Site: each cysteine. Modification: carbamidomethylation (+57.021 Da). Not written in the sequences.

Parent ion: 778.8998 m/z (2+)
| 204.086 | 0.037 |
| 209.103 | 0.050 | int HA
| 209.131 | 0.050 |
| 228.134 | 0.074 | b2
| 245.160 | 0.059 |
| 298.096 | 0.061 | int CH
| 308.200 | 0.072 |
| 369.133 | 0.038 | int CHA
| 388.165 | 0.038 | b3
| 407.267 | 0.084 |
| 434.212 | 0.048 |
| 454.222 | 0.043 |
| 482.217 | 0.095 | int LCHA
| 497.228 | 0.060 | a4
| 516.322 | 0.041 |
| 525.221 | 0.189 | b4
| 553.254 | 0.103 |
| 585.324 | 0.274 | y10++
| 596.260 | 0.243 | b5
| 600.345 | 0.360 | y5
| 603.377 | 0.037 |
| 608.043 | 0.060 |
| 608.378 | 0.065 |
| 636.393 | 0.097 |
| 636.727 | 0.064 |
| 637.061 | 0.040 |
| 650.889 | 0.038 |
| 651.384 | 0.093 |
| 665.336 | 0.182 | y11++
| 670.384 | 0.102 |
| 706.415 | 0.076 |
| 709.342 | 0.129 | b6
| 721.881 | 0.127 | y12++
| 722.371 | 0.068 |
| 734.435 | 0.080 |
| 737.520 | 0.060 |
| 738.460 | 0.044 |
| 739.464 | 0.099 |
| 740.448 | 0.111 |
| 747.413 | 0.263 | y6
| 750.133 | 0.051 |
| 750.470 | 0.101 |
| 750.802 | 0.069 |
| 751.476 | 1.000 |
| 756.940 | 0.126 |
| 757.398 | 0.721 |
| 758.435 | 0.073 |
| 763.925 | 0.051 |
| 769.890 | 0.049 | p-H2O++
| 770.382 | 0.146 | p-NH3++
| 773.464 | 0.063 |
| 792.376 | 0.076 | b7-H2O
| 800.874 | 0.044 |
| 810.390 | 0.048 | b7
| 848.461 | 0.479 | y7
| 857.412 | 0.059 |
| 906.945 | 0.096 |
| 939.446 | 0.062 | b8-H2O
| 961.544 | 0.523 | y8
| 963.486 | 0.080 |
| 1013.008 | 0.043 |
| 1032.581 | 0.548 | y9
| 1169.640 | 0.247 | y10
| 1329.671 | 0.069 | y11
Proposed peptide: (carb)-ALCHALTFPSLQR - high, 99%
Modifications: carbamylation on the N-terminus
Precursor mass error: -5.1 ppm
Matched intensity: 51%
Precursor neutral mass: 1555.785 Da
Residues whose order the peaks leave open: P9-R13

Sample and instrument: Taxonomy: Homo sapiens. The enzyme used for digestion was trypsin. How were the ions fragmented? By HCD.